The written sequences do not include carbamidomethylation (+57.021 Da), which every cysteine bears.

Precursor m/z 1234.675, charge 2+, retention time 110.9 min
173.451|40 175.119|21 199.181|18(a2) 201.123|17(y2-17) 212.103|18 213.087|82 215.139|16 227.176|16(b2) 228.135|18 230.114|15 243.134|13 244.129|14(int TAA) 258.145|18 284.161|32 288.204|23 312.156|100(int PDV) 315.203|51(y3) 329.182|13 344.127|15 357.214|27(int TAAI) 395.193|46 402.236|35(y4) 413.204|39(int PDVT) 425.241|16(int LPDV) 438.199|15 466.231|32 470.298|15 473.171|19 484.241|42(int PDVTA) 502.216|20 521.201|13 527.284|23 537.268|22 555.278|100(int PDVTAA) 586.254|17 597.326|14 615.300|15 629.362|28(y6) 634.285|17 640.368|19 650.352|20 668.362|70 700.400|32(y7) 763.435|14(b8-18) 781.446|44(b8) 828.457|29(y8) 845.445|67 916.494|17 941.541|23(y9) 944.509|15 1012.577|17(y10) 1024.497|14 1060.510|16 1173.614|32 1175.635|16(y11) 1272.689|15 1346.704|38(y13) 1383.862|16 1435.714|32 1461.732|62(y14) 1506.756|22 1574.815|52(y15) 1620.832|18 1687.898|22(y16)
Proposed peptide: ILPDVTAAIIN[+0.9840]GNYALQANLSPAK, 99%
Mods: deamidation on N11 | Calculated mass: 2467.3322 Da | Matched intensity: 47% | Cleavages seen: 13 of 23 | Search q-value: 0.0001 | Source protein: NLPA lipoprotein (metQ, D5RAR6) | Location: 181-204 | Organism: Fusobacterium nucleatum | Observed mass: 2467.335 Da | Order not fixed by the main ion series: P3-A8, G12-N13, N19-L20, P22-K24

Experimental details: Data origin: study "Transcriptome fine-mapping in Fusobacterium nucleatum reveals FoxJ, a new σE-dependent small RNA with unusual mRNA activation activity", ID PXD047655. Taxonomy: Fusobacterium nucleatum subsp. nucleatum ATCC 23726. Gel band excision with in-gel trypsin digestion, or reduction/alkylation, acetone precipitation, Lys-C/trypsin digestion of total protein; nanoLC-MS/MS on Orbitrap Fusion ETD with EASY-nLC 1000; MaxQuant label-free quantification. Protein cleavage by trypsin. Tandem mass spectra were obtained on Orbitrap Fusion by means of HCD fragmentation.